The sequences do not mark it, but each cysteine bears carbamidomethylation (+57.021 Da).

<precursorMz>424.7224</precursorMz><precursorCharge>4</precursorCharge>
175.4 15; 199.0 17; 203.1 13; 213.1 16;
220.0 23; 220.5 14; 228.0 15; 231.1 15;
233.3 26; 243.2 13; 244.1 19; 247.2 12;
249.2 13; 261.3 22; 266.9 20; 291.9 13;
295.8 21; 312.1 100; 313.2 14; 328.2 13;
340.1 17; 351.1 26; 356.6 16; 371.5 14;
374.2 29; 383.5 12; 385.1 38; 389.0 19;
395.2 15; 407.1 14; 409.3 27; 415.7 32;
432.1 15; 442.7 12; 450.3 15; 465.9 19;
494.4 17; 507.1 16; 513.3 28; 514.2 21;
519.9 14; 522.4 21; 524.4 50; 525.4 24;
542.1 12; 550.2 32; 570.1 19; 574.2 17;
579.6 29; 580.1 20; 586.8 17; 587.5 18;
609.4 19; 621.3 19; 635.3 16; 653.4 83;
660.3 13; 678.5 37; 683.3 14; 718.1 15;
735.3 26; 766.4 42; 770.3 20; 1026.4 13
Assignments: y2 = 312.1, y5 = 653.4, y4 = 524.4, y6 = 766.4, b7²⁺ = 409.3, a2 = 220.0, b9²⁺ = 522.4, b8²⁺ = 465.9, b10²⁺ = 586.8
Likeliest peptide: CSGVEHFILEVIHR [0.99]
Mods: only the fixed ones
Elemental formula: C75H118N22O21S
Mass error: +2.5 ppm
Intensity explained: 27%
Bonds covered: 5 of 13
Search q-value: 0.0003
Taxon: Mus musculus
Residues whose order the peaks leave open: C1-F7, V11-I12, H13-R14

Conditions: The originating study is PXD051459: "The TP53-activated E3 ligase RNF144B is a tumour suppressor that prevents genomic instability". The material is from Mus musculus. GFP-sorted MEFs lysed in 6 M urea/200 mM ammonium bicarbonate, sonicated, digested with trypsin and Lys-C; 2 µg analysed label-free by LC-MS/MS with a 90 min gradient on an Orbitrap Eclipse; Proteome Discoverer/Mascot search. Recorded for this sample: material: oncogene-expressing (E1A, HRas G12V) mouse embryonic fibroblasts; genotype: control shRNA (Renilla); medium: DMEM with 10% FBS. Digested with trypsin. MS/MS on Orbitrap Eclipse, fragmentation by HCD. Expect fragment mass errors of up to 0.5 m/z.